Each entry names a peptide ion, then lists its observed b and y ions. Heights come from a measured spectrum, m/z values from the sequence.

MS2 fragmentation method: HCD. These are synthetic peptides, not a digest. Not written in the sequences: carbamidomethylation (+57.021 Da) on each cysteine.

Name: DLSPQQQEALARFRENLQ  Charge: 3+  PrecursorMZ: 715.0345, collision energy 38
Masse 147.076 Int. 52 <y1>
Masse 229.118 Int. 52 <b2>
Masse 260.160 Int. 10 <y2>
Masse 316.150 Int. 10 <b3>
Masse 573.823 Int. 6 <y9++>
Masse 609.341 Int. 17 <y10++>
Masse 673.862 Int. 21 <y11++>
Masse 737.892 Int. 36 <y12++>
Masse 801.921 Int. 60 <y13++>
Masse 806.416 Int. 5 <y6>
Masse 865.950 Int. 51 <y14++>
Masse 914.477 Int. 100 <y15++>
Masse 957.993 Int. 32 <y16++>

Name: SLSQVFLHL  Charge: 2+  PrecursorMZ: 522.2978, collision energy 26
Masse 201.123 Int. 49 <b2>
Masse 269.161 Int. 23 <y2>
Masse 288.155 Int. 8 <b3>
Masse 378.724 Int. 3 <y6++>
Masse 382.245 Int. 9 <y3>
Masse 416.214 Int. 4 <b4>
Masse 422.240 Int. 17 <y7++>
Masse 456.751 Int. 2 <b8++>
Masse 478.782 Int. 3 <y8++>
Masse 515.282 Int. 4 <b5>
Masse 529.313 Int. 33 <y4>
Masse 628.382 Int. 39 <y5>
Masse 756.440 Int. 13 <y6>
Masse 843.472 Int. 100 <y7>

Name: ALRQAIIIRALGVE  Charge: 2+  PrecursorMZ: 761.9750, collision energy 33
Masse 148.060 Int. 46 <y1>
Masse 185.128 Int. 27 <b2>
Masse 247.129 Int. 22 <y2>
Masse 304.150 Int. 8 <y3>
Masse 341.230 Int. 99 <b3>
Masse 383.750 Int. 8 <b7++>
Masse 417.234 Int. 6 <y4>
Masse 440.292 Int. 11 <b8++>
Masse 469.288 Int. 16 <b4>
Masse 488.271 Int. 4 <y5>
Masse 518.343 Int. 71 <b9++>
Masse 540.325 Int. 8 <b5>
Masse 553.861 Int. 25 <b10++>
Masse 610.404 Int. 19 <b11++>
Masse 638.914 Int. 52 <b12++>
Masse 644.373 Int. 27 <y6>
Masse 653.409 Int. 41 <b6>
Masse 669.914 Int. 31 <y12++>
Masse 688.448 Int. 100 <b13++>
Masse 726.456 Int. 7 <y13++>
Masse 757.457 Int. 38 <y7>
Masse 766.493 Int. 58 <b7>
Masse 870.541 Int. 53 <y8>
Masse 879.577 Int. 28 <b8>
Masse 983.625 Int. 51 <y9>
Masse 1035.679 Int. 5 <b9>
Masse 1054.662 Int. 58 <y10>
Masse 1182.720 Int. 84 <y11>

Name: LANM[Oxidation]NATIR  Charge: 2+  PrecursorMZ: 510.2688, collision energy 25
Masse 175.119 Int. 12 <y1>
Masse 185.128 Int. 27 <b2>
Masse 288.203 Int. 7 <y2>
Masse 299.171 Int. 9 <b3>
Masse 361.187 Int. 6 <y6++>
Masse 389.251 Int. 19 <y3>
Masse 418.208 Int. 100 <y7++>
Masse 446.207 Int. 6 <b4>
Masse 453.727 Int. 38 <y8++>
Masse 460.288 Int. 13 <y4>
Masse 560.250 Int. 2 <b5>
Masse 574.331 Int. 28 <y5>
Masse 631.287 Int. 2 <b6>
Masse 721.366 Int. 17 <y6>
Masse 732.334 Int. 2 <b7>
Masse 835.409 Int. 45 <y7>
Masse 906.446 Int. 16 <y8>

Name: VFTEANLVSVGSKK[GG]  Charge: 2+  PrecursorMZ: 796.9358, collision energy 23
Masse 247.144 Int. 17 <b2>
Masse 261.156 Int. 17 <y1>
Masse 348.192 Int. 6 <b3>
Masse 389.251 Int. 6 <y2>
Masse 476.283 Int. 9 <y3>
Masse 477.234 Int. 8 <b4>
Masse 533.304 Int. 58 <y4>
Masse 548.271 Int. 11 <b5>
Masse 623.344 Int. 4 <y11++>
Masse 632.373 Int. 20 <y5>
Masse 662.314 Int. 10 <b6>
Masse 673.867 Int. 44 <y12++>
Masse 719.405 Int. 100 <y6>
Masse 747.402 Int. 19 <y13++>
Masse 775.398 Int. 33 <b7>
Masse 818.473 Int. 70 <y7>
Masse 874.467 Int. 23 <b8>
Masse 931.557 Int. 19 <y8>
Masse 961.499 Int. 6 <b9>
Masse 1045.600 Int. 40 <y9>
Masse 1060.567 Int. 5 <b10>
Masse 1116.637 Int. 26 <y10>
Masse 1245.680 Int. 12 <y11>
Masse 1332.716 Int. 3 <b13>
Masse 1346.727 Int. 21 <y12>

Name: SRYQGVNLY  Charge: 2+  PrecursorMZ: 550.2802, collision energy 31
Masse 182.081 Int. 27 <y1>
Masse 244.140 Int. 3 <b2>
Masse 295.165 Int. 10 <y2>
Masse 296.646 Int. 2 <b5++>
Masse 346.180 Int. 5 <b6++>
Masse 403.201 Int. 3 <b7++>
Masse 407.204 Int. 3 <b3>
Masse 459.743 Int. 14 <b8++>
Masse 535.262 Int. 13 <b4>
Masse 592.284 Int. 22 <b5>
Masse 691.352 Int. 32 <b6>
Masse 805.395 Int. 100 <b7>
Masse 918.479 Int. 20 <b8>

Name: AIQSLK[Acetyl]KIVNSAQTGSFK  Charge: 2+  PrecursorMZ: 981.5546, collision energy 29
Masse 147.113 Int. 8 <y1>
Masse 185.128 Int. 15 <b2>
Masse 294.181 Int. 32 <y2>
Masse 313.187 Int. 32 <b3>
Masse 381.213 Int. 8 <y3>
Masse 400.219 Int. 38 <b4>
Masse 438.235 Int. 26 <y4>
Masse 513.303 Int. 23 <b5>
Masse 539.282 Int. 49 <y5>
Masse 667.341 Int. 21 <y6>
Masse 683.409 Int. 31 <b6>
Masse 725.407 Int. 25 <y13++>
Masse 738.378 Int. 19 <y7>
Masse 781.949 Int. 7 <y14++>
Masse 811.504 Int. 9 <b7>
Masse 889.494 Int. 52 <y16++>
Masse 924.588 Int. 63 <b8>
Masse 939.453 Int. 67 <y9>
Masse 1023.656 Int. 44 <b9>
Masse 1038.521 Int. 92 <y10>
Masse 1137.699 Int. 10 <b10>
Masse 1151.605 Int. 100 <y11>
Masse 1279.700 Int. 87 <y12>
Masse 1449.806 Int. 52 <y13>
Masse 1562.890 Int. 18 <y14>
Masse 1649.922 Int. 10 <y15>